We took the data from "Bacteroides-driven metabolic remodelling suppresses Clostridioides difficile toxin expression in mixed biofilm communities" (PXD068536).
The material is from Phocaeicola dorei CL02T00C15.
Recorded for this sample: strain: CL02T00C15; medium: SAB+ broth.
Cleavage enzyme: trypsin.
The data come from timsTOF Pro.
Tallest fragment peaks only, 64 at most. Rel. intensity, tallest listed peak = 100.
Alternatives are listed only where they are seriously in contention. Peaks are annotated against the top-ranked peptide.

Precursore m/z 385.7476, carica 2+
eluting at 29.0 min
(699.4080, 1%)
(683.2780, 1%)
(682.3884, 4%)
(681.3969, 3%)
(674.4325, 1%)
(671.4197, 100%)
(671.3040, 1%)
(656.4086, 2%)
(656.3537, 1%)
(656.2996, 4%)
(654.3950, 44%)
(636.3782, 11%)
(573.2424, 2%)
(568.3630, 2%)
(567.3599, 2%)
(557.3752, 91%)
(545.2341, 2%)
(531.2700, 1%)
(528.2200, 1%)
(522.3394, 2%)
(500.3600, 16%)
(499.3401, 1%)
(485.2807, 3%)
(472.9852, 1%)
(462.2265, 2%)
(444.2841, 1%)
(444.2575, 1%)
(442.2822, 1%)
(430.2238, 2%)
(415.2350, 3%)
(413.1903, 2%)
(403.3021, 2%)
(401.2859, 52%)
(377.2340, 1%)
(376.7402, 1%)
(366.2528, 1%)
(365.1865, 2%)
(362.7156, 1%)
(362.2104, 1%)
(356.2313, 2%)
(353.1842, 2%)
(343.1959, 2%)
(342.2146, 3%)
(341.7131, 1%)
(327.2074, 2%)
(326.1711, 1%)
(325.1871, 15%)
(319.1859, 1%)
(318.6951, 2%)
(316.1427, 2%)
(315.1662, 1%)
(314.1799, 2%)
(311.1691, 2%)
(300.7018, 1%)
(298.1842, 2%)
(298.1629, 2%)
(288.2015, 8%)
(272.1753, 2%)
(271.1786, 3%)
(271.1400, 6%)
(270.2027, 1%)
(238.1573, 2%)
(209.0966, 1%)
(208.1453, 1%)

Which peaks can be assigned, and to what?
288.2015 y2 +IR | 401.2859 y3 +I | 500.3600 y4 +V | 557.3752 y5 +G | 671.4197 y6 +N | 271.1400 b3 +VNG | 271.1786 y2-NH3 | 654.3950 y6-NH3 | 353.1842 b4-NH3 | 376.7402 precursor-H2O(2+) | 377.2340 precursor-NH3(2+)

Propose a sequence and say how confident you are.
VNGVIIR, secure

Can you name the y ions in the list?
y2, y3, y4, y5 and y6.

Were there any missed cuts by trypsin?
No missed cleavages.

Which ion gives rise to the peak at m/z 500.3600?
The signal at m/z 500.3600 is annotated y4: the last 4 residues (VIIR), charge 1+.